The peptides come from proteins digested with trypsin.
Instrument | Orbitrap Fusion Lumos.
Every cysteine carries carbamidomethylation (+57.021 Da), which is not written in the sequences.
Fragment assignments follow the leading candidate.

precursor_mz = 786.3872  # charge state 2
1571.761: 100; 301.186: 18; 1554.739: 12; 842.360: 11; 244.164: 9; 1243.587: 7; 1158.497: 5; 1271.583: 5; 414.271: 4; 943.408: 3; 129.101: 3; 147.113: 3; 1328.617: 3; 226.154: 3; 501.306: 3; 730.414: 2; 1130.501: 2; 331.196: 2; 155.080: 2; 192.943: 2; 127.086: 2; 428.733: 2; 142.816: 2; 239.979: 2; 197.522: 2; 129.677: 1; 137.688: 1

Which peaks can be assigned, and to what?
| m/z | ion |
|---|---|
| 147.11 | y1 |
| 244.16 | y2 |
| 301.19 | y3 |
| 414.27 | y4 |
| 501.31 | y5 |
| 730.41 | y7 |
| 842.36 | b7 |
| 943.41 | b8 |
| 1158.50 | b10 |
| 1271.58 | b11 |
| 1328.62 | b12 |
| 129.10 | y1-H2O |
| 226.15 | y2-H2O |
| 1130.50 | a10 |
| 1243.59 | a11 |
| 1571.76 | precursor |

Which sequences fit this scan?
RPSQEEDTQSIGPK, 0.99